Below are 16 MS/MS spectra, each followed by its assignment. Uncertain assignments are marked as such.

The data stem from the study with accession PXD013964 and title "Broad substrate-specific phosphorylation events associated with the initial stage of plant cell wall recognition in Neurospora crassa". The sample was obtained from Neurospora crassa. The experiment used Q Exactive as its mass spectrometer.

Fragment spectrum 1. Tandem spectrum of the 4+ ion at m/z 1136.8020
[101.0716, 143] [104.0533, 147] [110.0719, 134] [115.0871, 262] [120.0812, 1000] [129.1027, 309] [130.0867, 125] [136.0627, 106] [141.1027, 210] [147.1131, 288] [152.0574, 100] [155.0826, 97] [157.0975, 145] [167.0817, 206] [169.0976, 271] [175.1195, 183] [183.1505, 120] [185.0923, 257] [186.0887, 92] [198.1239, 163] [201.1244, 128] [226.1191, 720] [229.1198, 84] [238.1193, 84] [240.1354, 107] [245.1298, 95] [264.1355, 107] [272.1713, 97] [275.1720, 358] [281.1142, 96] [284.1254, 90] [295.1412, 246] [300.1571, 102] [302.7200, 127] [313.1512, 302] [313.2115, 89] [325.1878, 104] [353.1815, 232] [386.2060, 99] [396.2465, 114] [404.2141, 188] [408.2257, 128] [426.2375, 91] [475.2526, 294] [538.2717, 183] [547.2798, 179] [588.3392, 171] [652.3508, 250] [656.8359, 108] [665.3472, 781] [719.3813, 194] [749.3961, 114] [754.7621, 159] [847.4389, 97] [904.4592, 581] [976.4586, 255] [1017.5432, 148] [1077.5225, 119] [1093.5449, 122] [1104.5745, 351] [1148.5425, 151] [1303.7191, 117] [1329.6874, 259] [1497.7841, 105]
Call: no confident match

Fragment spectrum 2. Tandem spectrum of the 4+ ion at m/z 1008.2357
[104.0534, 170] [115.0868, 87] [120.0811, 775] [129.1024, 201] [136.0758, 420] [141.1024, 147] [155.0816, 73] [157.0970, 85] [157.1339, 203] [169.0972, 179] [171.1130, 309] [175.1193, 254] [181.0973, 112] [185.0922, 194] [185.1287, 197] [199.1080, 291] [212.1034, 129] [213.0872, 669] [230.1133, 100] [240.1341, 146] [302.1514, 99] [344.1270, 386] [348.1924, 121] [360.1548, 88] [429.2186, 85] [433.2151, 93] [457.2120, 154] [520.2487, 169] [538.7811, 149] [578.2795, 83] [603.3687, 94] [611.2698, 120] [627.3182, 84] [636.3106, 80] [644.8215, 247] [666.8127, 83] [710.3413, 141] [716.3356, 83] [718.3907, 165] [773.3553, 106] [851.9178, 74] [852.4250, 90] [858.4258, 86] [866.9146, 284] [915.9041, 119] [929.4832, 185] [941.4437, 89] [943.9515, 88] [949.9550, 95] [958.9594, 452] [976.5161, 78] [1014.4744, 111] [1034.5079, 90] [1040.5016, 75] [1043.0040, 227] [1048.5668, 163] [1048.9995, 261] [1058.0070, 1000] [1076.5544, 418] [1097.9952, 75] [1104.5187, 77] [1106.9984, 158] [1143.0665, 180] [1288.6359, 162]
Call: ALYVRDPNFPDMLLGLPTPSPGFVGASMGRPSS(+79.97)SGSNR picked at isotope +2 40% / ALYVRDPNFPDMLLGLPTPSPGFVGASMGRPS(+79.97)SSGSNR picked at isotope +2 40% / ALYVRDPNFPDMLLGLPTPSPGFVGAS(+79.97)MGRPSSSGSNR picked at isotope +2 15%
Interpreted peaks for the leading candidate: y22-H3PO4 2+ = 1058.0070, F immonium = 120.0811, internal DP = 213.0872, y20-H3PO4 2+ = 958.9594, Y immonium = 136.0758, b9 = 1076.5544, y6 2+ = 344.1270, internal LG = 171.1130, internal PT = 199.1080, y18-H3PO4 2+ = 866.9146, y1 = 175.1193, b11 2+ = 644.8215, a2 = 157.1339, internal VG-CO = 129.1024, b2 = 185.1287, internal PS = 185.0922, b8 = 929.4832, y24-H3PO4 2+ = 1143.0665, M immonium = 104.0534, y5 = 520.2487, b6 = 718.3907, a9 = 1048.5668, b11 = 1288.6359, y22 2+ = 1106.9984, internal PDML = 457.2120, b9 2+ = 538.7811, b12 2+ = 710.3413, internal PN = 212.1034, b3 = 348.1924, y18 2+ = 915.9041, internal PT-H2O = 181.0973, y8-H3PO4 = 773.3553, internal PGF = 302.1514, b5 = 603.3687, y4 = 433.2151, internal FPD = 360.1548, internal VG = 157.0970, internal PDMLLG = 627.3182, y14-H3PO4 2+ = 666.8127, b11-NH3 2+ = 636.3106, y22-H2O 2+ = 1097.9952, internal PG = 155.0816

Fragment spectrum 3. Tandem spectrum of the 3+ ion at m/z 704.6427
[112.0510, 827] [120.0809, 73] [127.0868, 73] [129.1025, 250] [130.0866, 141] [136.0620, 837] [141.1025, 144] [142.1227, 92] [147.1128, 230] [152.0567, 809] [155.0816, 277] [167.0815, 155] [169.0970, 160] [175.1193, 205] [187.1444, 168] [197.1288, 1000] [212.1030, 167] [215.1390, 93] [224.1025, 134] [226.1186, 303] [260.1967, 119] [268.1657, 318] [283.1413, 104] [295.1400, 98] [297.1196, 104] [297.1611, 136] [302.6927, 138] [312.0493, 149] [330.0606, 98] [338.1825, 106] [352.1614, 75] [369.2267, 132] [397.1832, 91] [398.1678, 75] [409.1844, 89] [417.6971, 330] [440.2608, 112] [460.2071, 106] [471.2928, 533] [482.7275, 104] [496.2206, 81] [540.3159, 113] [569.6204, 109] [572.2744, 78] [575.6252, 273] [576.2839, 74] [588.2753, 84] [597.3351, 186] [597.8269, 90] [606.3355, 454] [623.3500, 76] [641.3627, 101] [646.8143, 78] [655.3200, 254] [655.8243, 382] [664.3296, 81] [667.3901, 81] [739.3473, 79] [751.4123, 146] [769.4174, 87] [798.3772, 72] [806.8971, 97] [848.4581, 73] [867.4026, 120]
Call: unidentified

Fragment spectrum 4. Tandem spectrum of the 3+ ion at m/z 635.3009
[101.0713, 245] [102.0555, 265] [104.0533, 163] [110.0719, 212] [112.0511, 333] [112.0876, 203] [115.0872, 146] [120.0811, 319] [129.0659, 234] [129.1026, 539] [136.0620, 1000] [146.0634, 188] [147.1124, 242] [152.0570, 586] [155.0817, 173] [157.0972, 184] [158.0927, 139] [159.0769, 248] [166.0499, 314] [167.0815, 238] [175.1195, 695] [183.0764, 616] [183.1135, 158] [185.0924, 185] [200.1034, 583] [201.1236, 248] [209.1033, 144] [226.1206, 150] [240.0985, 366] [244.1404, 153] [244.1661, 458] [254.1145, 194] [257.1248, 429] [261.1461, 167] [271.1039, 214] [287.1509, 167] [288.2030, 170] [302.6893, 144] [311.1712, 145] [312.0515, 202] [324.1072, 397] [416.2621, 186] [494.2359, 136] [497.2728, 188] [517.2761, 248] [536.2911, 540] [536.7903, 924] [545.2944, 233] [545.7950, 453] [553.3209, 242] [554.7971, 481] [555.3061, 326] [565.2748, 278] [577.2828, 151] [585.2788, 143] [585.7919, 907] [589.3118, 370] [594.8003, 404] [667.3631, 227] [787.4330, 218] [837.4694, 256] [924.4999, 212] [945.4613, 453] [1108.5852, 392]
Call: none found

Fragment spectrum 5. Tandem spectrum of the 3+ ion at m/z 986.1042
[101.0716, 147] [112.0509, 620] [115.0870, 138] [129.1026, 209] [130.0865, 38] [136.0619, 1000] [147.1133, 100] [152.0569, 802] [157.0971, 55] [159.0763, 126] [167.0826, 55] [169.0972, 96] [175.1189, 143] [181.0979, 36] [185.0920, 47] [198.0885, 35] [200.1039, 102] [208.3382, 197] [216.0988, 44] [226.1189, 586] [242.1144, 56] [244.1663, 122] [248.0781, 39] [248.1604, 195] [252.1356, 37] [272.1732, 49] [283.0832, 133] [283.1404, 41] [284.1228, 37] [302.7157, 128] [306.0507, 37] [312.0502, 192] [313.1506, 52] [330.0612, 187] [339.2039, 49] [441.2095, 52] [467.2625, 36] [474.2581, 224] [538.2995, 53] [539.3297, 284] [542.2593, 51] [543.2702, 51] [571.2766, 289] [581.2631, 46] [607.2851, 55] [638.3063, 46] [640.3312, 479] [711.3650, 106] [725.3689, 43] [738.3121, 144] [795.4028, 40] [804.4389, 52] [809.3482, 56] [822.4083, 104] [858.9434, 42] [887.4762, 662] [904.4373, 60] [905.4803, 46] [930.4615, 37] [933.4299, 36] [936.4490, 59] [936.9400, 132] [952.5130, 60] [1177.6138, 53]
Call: TGGPQTTS(+79.97)PAAQSTASASPQIQAPS(+79.97)PETK 50% / TGGPQTTSPAAQSTASAS(+79.97)PQIQAPS(+79.97)PETK 30% / TGGPQTT(+79.97)SPAAQSTASASPQIQAPS(+79.97)PETK 10% / TGGPQTTSPAAQSTAS(+79.97)ASPQIQAPS(+79.97)PETK 5%
Interpreted peaks for the leading candidate: y6-H3PO4 = 640.3312, y4 = 474.2581, y1-H2O = 129.1026, y2 = 248.1604, Q immonium = 101.0716, y6 = 738.3121, b2 = 159.0763, y7-H3PO4 = 711.3650, y1 = 147.1133, y9-H3PO4 = 952.5130, y7 = 809.3482, internal PQIQA = 538.2995, b5 = 441.2095, b4 = 313.1506, b6 = 542.2593, internal PQI = 339.2039, y11 2+ = 638.3063, y10-NH3 2+ = 581.2631, b3 = 216.0988, internal GPQ = 283.1404, y1-NH3 = 130.0865, internal PQIQ = 467.2625, y27 3+ = 933.4299, b3-H2O = 198.0885

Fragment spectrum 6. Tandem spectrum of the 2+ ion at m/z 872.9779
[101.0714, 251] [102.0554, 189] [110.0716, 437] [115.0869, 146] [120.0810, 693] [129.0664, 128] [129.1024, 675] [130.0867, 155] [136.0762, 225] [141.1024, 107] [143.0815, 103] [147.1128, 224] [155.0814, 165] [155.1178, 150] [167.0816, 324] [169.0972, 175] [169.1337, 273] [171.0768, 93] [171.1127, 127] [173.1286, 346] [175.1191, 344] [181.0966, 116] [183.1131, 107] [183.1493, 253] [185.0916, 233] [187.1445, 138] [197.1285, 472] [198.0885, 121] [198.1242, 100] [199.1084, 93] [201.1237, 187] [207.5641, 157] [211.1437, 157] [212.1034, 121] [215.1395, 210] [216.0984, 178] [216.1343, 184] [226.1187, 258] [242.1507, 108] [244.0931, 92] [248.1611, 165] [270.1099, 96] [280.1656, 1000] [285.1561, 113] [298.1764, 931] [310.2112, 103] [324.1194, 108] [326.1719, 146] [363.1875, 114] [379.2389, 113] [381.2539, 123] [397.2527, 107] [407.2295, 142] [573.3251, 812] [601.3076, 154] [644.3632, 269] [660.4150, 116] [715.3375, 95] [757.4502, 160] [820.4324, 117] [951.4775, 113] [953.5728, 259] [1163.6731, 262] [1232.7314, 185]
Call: LTTVPS(+79.97)LPVLAPLDTK 65% / LTT(+79.97)VPSLPVLAPLDTK 30%
Interpreted peaks for the leading candidate: b3-H2O = 298.1764, y5 = 573.3251, y1-H2O = 129.1024, b2-H2O = 197.1285, y6 = 644.3632, y9 = 953.5728, y1 = 147.1128, b2 = 215.1395, y12-H3PO4 = 1232.7314, y2 = 248.1611, y7 = 757.4502, y1-NH3 = 130.0867, internal PLD = 326.1719, a2 = 187.1445, internal PVLA = 381.2539, y3 = 363.1875, internal LPV = 310.2112

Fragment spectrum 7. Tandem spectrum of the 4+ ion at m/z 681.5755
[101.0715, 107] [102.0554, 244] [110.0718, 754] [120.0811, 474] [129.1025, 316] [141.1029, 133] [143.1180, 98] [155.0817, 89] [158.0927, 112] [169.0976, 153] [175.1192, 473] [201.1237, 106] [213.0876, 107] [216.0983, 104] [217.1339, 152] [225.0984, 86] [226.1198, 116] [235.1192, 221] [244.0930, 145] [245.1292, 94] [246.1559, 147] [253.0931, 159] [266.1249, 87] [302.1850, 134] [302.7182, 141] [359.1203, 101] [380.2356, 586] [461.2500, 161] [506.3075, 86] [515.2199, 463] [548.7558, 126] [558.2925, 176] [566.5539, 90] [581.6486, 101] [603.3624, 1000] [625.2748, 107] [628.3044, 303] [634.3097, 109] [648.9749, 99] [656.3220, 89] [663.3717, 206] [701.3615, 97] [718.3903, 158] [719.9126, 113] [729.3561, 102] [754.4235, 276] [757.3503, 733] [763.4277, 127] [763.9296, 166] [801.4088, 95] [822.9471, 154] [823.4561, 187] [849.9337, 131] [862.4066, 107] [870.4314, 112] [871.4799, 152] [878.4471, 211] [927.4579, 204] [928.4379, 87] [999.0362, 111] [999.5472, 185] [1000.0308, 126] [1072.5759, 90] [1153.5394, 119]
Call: none found

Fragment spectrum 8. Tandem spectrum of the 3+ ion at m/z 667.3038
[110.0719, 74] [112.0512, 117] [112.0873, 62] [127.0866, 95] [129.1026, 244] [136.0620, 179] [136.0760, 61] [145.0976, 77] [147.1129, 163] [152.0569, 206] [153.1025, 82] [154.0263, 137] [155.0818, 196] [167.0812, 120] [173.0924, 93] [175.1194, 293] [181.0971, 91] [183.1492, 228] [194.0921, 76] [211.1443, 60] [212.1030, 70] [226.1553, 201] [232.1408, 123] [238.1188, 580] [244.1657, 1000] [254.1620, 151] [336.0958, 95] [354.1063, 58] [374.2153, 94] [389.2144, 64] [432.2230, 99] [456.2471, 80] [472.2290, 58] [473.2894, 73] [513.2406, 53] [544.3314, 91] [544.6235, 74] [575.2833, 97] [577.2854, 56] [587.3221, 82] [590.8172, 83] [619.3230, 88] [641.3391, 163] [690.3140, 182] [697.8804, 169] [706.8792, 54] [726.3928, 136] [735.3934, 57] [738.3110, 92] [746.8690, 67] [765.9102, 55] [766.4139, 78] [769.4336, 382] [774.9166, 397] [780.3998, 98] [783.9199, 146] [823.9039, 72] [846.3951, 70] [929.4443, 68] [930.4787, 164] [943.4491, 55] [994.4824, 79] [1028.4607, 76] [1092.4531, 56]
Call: ATT(+79.97)PGLTGRES(+79.97)PQAVAGAR 90% / AT(+79.97)TPGLTGRES(+79.97)PQAVAGAR 10%
Molecular formula: C76H132N26O33P2 | Bond coverage: 6 of 18 | Order not shown by the fragments: A1-T2, P4-G5, L6-S11, P12-V15, A16-A18
Interpreted peaks for the leading candidate: y16-H3PO4 2+ = 774.9166, y8 = 769.4336, y1 = 175.1194, b2-H2O = 155.0818, y14-H3PO4 2+ = 697.8804, y13-H3PO4 2+ = 641.3391, y15-H3PO4 2+ = 726.3928, b3-H2O = 336.0958, y4 = 374.2153, b2 = 173.0924, y12-H3PO4 2+ = 590.8172, a2 = 145.0976, y16 2+ = 823.9039, y14 2+ = 746.8690, R-NH3 immonium = 112.0873, b3 = 354.1063

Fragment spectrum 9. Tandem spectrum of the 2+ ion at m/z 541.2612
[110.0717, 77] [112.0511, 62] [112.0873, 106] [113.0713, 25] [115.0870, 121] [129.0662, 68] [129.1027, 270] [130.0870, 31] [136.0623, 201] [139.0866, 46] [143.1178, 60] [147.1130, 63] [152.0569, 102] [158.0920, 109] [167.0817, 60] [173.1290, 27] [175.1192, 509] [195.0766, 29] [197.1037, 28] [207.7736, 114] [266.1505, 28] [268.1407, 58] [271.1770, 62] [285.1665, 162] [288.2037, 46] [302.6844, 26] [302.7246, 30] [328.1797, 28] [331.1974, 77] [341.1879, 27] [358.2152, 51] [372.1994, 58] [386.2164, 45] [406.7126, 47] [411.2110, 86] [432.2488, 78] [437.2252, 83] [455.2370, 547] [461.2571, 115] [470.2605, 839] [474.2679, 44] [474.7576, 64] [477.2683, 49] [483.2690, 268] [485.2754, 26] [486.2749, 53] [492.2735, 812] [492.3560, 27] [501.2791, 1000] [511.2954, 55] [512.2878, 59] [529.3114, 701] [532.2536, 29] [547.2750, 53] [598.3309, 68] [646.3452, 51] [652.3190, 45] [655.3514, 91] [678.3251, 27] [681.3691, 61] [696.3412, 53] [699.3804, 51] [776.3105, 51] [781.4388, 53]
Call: AGRTS(+79.97)PGSIR 99%
Molecular formula: C40H73N16O17P | Bond coverage: 6 of 9 | Order not shown by the fragments: A1-G2, P6-S8
Interpreted peaks: p-H3PO4 2+ = 492.2735, y5 = 529.3114, b5-H3PO4 = 455.2370, y1 = 175.1192, b3 = 285.1665, y1-NH3 = 158.0920, R-NH3 immonium = 112.0873, y6-H3PO4 = 598.3309, b2 = 129.0662, y2-NH3 = 271.1770, y5-NH3 = 512.2878, b3-NH3 = 268.1407, y5-H2O = 511.2954, b8-H3PO4 = 696.3412, y7-H3PO4 = 699.3804, a4 = 358.2152, b8-H2O = 776.3105, y2 = 288.2037, b4 = 386.2164, p-H2O 2+ = 532.2536

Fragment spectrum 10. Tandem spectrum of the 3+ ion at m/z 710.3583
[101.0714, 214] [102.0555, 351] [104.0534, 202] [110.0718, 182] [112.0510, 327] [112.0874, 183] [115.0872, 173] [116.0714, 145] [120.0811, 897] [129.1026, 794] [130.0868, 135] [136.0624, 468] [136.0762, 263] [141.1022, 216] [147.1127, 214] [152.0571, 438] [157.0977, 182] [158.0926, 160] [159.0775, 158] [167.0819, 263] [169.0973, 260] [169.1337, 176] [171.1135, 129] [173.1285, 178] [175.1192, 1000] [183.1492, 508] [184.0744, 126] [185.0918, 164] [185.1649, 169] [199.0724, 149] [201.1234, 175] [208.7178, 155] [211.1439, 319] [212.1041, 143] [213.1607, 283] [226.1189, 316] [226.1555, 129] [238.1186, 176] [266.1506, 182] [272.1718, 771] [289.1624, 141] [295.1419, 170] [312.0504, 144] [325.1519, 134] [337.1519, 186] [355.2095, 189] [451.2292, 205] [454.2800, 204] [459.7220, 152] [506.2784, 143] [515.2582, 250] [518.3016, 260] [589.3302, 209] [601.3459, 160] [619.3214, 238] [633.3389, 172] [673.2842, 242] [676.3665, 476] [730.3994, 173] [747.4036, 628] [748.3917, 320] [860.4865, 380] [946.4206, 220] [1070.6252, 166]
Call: GVS(+79.97)PQPAPSASPLLASATIER 85% / GVSPQPAPSAS(+79.97)PLLASATIER 10%
Molecular formula: C89H150N25O33P | Bond coverage: 8 of 20 | Order not shown by the fragments: G1-V2, S3-S11, P12-L13, T18-E20
Interpreted peaks for the leading candidate: y1 = 175.1192, a2 = 129.1026, y7 = 747.4036, y6 = 676.3665, y8 = 860.4865, E immonium = 102.0555, b3-H3PO4 = 226.1189, y4 = 518.3016, b7-H3PO4 = 619.3214, Q immonium = 101.0714, y5 = 589.3302, b5-H3PO4 = 451.2292, R-NH3 immonium = 112.0874, internal PAP = 266.1506, b2 = 157.0977, y10 = 1070.6252, y1-NH3 = 158.0926

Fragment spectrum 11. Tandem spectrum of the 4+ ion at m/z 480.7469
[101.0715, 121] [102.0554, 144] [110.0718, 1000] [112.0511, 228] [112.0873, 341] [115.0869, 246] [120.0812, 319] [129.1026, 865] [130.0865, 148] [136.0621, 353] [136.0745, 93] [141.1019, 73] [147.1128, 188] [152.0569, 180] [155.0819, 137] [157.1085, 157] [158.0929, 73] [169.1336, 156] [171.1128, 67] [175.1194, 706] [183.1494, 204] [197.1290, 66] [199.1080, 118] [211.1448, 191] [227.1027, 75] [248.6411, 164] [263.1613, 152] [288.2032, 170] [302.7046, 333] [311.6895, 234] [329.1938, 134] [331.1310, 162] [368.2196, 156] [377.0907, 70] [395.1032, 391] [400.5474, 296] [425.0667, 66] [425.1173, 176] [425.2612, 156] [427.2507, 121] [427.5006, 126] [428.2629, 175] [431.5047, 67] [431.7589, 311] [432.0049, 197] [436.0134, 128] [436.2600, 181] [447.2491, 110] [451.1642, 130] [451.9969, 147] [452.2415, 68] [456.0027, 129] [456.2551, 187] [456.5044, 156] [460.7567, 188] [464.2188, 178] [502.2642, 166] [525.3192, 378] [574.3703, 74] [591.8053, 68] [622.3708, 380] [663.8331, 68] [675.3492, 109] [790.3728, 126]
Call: RNRS(+79.97)PLRRT(+79.97)PPVGPR picked at isotope +1 99%
Molecular formula: C74H133N31O25P2 | Bond coverage: 6 of 14 | Order not shown by the fragments: R1-R3, S4-T9, G13-P14
Interpreted peaks: y1 = 175.1194, y6 = 622.3708, y5 = 525.3192, R-NH3 immonium = 112.0873, b7-H3PO4 2+ = 431.7589, y6 2+ = 311.6895, p-H3PO4 4+ isotope = 456.2551, y4 = 428.2629, b4-H3PO4 2+ = 248.6411, y1-H2O = 157.1085, p-H3PO4 4+ 2nd isotope = 456.5044, y5 2+ = 263.1613, y3 = 329.1938, p-H3PO4 4+ = 456.0027, b3 = 427.2507, y1-NH3 = 158.0929

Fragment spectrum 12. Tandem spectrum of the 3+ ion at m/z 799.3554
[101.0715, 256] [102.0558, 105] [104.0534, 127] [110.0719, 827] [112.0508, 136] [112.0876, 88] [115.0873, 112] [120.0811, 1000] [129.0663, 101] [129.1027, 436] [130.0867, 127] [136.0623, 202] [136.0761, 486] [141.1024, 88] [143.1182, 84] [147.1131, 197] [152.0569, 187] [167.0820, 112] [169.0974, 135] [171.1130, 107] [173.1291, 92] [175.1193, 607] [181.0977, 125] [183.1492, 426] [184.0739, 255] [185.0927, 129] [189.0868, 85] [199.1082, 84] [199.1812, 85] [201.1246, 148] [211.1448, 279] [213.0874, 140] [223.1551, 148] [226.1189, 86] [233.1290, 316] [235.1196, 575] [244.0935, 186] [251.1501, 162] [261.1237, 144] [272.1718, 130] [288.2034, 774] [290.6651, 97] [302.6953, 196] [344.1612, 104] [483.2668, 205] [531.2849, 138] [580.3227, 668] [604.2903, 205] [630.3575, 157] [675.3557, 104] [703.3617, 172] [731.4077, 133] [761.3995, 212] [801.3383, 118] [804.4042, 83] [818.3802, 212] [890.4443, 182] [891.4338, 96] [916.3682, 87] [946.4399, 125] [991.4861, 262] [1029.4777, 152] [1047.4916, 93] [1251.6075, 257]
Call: RSYS(+79.97)QVDQTPYTEMVQDLR 60% / RS(+79.97)YSQVDQTPYTEMVQDLR 40%
Interpreted peaks for the leading candidate: y2 = 288.2034, y1 = 175.1193, Y immonium = 136.0761, y8 = 991.4861, y10 = 1251.6075, Q immonium = 101.0715, y6 = 761.3995, b7-H3PO4 = 818.3802, b5-H3PO4 = 604.2903, y7 = 890.4443, b6-H3PO4 = 703.3617, y5 = 630.3575, y4 = 531.2849, M immonium = 104.0534, b8-H3PO4 = 946.4399, b6 = 801.3383, E immonium = 102.0558, y7 isotope = 891.4338, b9-H3PO4 = 1047.4916, R-NH3 immonium = 112.0876, b7 = 916.3682

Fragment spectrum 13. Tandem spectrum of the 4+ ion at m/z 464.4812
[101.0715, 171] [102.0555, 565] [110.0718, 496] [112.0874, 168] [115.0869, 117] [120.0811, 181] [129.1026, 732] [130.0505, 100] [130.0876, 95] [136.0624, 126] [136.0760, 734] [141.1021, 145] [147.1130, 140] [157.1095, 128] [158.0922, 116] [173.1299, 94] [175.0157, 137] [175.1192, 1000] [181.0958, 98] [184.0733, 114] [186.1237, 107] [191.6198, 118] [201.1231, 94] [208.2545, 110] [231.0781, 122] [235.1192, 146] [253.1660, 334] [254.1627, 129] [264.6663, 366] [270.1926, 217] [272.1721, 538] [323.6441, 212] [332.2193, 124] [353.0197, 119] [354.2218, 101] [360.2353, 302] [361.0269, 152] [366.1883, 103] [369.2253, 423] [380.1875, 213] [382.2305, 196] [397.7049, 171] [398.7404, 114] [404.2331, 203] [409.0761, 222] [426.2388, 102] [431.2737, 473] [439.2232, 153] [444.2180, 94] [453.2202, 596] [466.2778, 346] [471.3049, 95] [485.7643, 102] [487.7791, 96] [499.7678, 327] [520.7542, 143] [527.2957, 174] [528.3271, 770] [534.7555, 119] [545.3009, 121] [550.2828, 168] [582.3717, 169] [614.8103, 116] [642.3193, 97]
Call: no reliable match

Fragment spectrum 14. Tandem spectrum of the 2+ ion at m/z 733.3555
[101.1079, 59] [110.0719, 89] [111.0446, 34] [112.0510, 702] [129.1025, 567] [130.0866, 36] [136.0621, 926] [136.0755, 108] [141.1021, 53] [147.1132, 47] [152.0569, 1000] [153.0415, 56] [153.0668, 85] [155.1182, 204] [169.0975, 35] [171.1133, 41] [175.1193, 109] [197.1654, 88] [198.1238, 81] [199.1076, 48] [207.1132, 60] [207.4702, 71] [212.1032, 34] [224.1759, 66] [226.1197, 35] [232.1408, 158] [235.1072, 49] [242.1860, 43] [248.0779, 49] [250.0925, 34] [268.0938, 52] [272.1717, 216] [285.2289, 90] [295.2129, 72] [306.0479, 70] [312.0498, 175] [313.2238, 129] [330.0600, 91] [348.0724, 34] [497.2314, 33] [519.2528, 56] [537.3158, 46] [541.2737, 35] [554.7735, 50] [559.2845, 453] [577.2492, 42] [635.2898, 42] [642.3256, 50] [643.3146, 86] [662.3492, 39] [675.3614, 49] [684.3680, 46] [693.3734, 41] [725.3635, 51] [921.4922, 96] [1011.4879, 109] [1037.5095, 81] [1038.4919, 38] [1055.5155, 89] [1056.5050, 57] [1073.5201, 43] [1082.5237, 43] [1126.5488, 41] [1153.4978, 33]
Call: KIAPTNTT(+79.97)PTEGR 90% / KIAPT(+79.97)NTTPTEGR 5%
Molecular formula: C58H101N18O24P | Bond coverage: 5 of 12 | Order not shown by the fragments: K1-I2, P4-T8, P9-E11
Interpreted peaks for the leading candidate: y5 = 559.2845, y2 = 232.1408, b3 = 313.2238, y1 = 175.1193, a3 = 285.2289, y10-H3PO4 = 1055.5155, b3-H2O = 295.2129, b2-H2O = 224.1759, a1 = 101.1079, y10-H3PO4 isotope = 1056.5050, y6-H3PO4 = 642.3256, p-H3PO4 2+ = 684.3680, b2 = 242.1860, y10 2+ = 577.2492, y11-H3PO4 = 1126.5488, y5-H2O = 541.2737, y10 = 1153.4978

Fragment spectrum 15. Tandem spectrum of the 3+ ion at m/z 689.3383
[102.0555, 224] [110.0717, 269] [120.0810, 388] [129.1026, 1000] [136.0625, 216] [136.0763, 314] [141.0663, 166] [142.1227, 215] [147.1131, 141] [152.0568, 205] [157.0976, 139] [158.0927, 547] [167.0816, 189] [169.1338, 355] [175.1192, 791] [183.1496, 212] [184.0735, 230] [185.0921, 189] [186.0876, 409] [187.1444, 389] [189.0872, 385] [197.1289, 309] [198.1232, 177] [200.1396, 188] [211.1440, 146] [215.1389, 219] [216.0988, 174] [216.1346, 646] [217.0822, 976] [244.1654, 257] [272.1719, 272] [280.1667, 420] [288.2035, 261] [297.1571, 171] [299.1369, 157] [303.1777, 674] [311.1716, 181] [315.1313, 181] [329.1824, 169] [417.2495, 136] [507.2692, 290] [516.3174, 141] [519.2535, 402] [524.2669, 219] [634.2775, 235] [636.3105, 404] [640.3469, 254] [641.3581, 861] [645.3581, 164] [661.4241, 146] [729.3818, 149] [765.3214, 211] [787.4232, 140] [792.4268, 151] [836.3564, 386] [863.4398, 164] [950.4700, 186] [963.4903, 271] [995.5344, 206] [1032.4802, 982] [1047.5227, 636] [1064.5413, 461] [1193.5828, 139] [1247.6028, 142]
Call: LTNLS(+79.97)PLSKPVAMDTDAGR 98%
Molecular formula: C84H145N24O32PS | Bond coverage: 11 of 18 | Order not shown by the fragments: L1-T2, L4-S5, P6-L7, S8-K9, P10-V11, T15-D16, A17-G18
Interpreted peaks: y10 = 1032.4802, y1 = 175.1192, y3 = 303.1777, y1-NH3 = 158.0927, y5 = 519.2535, a2 = 187.1444, y8 = 836.3564, b2-H2O = 197.1289, y6 = 634.2775, b2 = 215.1389, y7 = 765.3214, b3-H2O = 311.1716, b3 = 329.1824, y14 2+ = 729.3818, y12 = 1247.6028

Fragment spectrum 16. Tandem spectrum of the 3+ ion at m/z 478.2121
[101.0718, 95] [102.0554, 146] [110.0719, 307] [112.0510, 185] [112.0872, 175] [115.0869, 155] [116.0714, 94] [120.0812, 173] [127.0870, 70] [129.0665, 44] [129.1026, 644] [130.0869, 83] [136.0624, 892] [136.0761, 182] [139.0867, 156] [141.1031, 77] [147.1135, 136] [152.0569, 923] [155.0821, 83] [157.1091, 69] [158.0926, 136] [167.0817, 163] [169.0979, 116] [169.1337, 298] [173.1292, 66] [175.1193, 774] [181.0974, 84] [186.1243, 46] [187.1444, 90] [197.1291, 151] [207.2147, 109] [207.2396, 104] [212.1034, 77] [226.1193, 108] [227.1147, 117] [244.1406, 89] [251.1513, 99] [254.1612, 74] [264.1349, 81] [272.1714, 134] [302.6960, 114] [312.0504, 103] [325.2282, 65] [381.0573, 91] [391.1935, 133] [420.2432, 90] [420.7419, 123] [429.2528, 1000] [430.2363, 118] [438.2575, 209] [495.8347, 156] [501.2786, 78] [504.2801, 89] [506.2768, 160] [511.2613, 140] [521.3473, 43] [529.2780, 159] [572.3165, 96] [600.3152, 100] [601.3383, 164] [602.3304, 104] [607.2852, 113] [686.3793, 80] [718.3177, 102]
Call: SRPSTAQS(+79.97)FTDR 98%
Molecular formula: C55H90N19O24P | Bond coverage: 5 of 11 | Order not shown by the fragments: S1-R2, P3-T5, Q7-F9, T10-D11
Interpreted peaks: y1 = 175.1193, R-NH3 immonium = 112.0872, F immonium = 120.0812, b5 = 529.2780, b5-H2O = 511.2613, y1-NH3 = 158.0926, y3 = 391.1935, b2-NH3 = 227.1147, y5-H3PO4 = 607.2852, b6 = 600.3152, a6 = 572.3165, Q immonium = 101.0718, b2 = 244.1406, a5 = 501.2786, y1-H2O = 157.1091